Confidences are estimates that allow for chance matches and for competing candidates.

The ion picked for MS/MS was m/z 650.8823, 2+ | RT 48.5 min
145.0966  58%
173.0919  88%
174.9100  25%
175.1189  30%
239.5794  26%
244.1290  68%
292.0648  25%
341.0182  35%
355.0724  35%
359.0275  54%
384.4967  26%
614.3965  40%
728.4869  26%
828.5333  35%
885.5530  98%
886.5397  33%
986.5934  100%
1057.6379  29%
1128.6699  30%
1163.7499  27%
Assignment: TAAATGTLNVLLR (near certain)
PTMs: none
Molecular formula: C56H101N17O18
Calculated mass: 1299.7510 Da
Precursor mass error: -0.8 ppm
Backbone bonds with an ion: 7 of 12
Neutral mass: 1299.750 Da
Explained peaks: {"175.1189": "y1", "614.3965": "y5", "828.5333": "y7", "885.5530": "y8", "986.5934": "y9", "1057.6379": "y10", "1128.6699": "y11", "173.0919": "b2", "244.1290": "b3", "145.0966": "a2"}

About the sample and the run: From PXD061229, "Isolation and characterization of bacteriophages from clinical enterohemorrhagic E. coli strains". Recorded for this sample: organism: Escherichia phage; strain: phi315; material: CsCl-purified phage particles; shiga toxin gene: absent. Proteins were subjected to digestion with trypsin. The spectra come from Orbitrap Fusion Lumos, and fragmentation was by HCD.